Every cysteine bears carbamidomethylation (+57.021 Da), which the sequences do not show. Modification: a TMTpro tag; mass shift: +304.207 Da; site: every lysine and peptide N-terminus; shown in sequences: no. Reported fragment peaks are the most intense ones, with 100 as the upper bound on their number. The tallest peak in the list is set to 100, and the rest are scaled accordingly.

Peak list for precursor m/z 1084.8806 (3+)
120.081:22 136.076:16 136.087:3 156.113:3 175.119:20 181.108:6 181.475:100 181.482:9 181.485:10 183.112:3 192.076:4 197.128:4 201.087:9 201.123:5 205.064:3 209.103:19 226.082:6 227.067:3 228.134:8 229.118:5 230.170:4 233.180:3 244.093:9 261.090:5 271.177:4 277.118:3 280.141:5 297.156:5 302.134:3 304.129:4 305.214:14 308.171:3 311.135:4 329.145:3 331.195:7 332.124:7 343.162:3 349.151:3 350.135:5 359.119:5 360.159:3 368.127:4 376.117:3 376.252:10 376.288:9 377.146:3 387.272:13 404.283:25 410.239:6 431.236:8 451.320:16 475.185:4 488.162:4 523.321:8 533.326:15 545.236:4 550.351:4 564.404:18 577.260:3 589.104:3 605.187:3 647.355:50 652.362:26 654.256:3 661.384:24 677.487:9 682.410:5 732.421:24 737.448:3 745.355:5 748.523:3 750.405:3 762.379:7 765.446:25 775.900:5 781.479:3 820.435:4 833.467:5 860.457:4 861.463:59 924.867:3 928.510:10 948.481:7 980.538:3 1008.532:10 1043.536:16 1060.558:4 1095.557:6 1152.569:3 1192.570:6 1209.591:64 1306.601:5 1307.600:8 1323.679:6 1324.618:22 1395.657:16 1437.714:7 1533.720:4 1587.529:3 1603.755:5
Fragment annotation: y1 at 175.119 | y3 at 387.272 | y5 at 647.355 | y6 at 762.379 | y8 at 948.481 | y10 at 1152.569 | y11 at 1209.591 | y12 at 1324.618 | y13 at 1395.657 | y15 at 1603.755 | b1 at 404.283 | b2 at 533.326 | b3 at 661.384 | b4 at 732.421 | b5 at 861.463 | b6 at 1008.532 | b7 at 1095.557 | b9 at 1323.679 | b10 at 1437.714 | y2-NH3 at 271.177 | y6-NH3 at 745.355 | y12-H2O at 1306.601 | y12-NH3 at 1307.600 | b8-H2O at 1192.570 | a1 at 376.288 | a5 at 833.467 | a6 at 980.538 | internal-AH-CO at 181.108 | internal-AE at 201.087 | internal-DL-CO at 201.123 | internal-AH at 209.103 | internal-LN at 228.134 | internal-DL at 229.118 | internal-AN(deam)G at 244.093 | internal-ME at 261.090 | internal-EF at 277.118 | internal-AHA at 280.141 | internal-SVD at 302.134 | internal-VAH at 308.171 | internal-EQA-H2O at 311.135 | internal-EQA at 329.145 | internal-FSD-H2O at 332.124 | internal-DLN at 343.162 | internal-GGFS at 349.151 | internal-FSD at 350.135 | internal-MEV at 360.159 | internal-DME at 376.117 | internal-N(deam)GGF at 377.146 | internal-VDME at 475.185 | immonium F at 120.081 | intact tag at 305.214
Suggested sequence: VEQAEFSDLNLVAHAN(deam)GGFSVDMEVLR
Conf.: good, 85%
Other possibilities: VEQAEFSDLNLVAHAN(deam)GGFVSDMEVLR - speculative, 15%
The order of two neighbouring residues is in doubt.
Calculated monoisotopic mass: 3251.6093 Da | Precursor mass error: +3.3 ppm | Share of listed intensity explained: 58% | Bond coverage: 19 of 26 | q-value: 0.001 | Stretches of unproven order: D8-L9, L11-V12, A13-H14, G18-F19, S20-V21, M23-E24, V25-L26

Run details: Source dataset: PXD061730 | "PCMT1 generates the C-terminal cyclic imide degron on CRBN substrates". The study covers Homo sapiens and Mus musculus. Conditions of this sample: run type: fraction series; material: hippocampus; tmt channels: wild type and Crbn knockout mice (4 each); fraction: 4. Digestion was done with trypsin. Mass spectrometer Orbitrap Eclipse, fragmentation HCD.